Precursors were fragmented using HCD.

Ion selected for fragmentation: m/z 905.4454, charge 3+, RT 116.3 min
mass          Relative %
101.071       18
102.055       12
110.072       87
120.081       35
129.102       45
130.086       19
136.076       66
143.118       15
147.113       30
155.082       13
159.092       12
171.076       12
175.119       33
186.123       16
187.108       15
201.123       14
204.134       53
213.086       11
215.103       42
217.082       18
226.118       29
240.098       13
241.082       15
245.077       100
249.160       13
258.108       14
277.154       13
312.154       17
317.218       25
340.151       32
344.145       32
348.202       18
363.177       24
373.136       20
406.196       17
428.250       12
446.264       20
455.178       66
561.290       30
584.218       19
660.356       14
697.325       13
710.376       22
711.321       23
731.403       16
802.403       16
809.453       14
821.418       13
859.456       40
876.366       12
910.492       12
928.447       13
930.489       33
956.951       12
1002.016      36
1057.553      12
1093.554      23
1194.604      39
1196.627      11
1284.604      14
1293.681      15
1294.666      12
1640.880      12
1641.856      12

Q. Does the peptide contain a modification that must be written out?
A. Yes: cyclisation to pyroglutamate on the N-terminus.

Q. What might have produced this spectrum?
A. (-17.03)-QEVDEQPQHPLHVTYAGAAVDELGK
Confidence in the match: 0.99

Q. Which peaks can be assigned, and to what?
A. 147.113 y1; 204.134 y2; 317.218 y3; 446.264 y4; 561.290 y5; 660.356 y6; 731.403 y7; 859.456 y9; 930.489 y10; 1093.554 y11; 1194.604 y12; 1293.681 y13; 1640.880 y16; 1002.016 y19++; 241.082 b2; 340.151 b3; 455.178 b4; 584.218 b5; 1284.604 b11; 711.321 b12++; 928.447 b16++; 956.951 b17++; 129.102 y1-H2O; 130.086 y1-NH3; 186.123 y2-H2O; 187.108 y2-NH3; 428.250 y4-H2O; 1057.553 y20-NH3++; 213.086 a2; 312.154 a3; 201.123 VT internal; 215.103 VD internal; 217.082 DE-CO internal; 226.118 QP internal; 240.098 EQ-H2O internal; 245.077 DE internal; 258.108 EQ internal; 344.145 EVD internal; 348.202 HPL internal; 363.177 PQH internal; 373.136 DEQ internal; 710.376 PQHPLH internal; 101.071 imm. Q; 102.055 imm. E; 110.072 imm. H; 136.076 imm. Y

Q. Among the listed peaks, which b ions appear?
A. b2, b3, b4, b5, b11, b12, b16 and b17.

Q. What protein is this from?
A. Phosphatidylethanolamine-binding protein 1 (PEBP1, P30086), residues 15 to 39.

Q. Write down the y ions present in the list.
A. y1, y2, y3, y4, y5, y6, y7, y9, y10, y11, y12, y13, y16 and y19.

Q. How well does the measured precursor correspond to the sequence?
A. The m/z should be 905.4401 in theory, so the error is +5.9 ppm.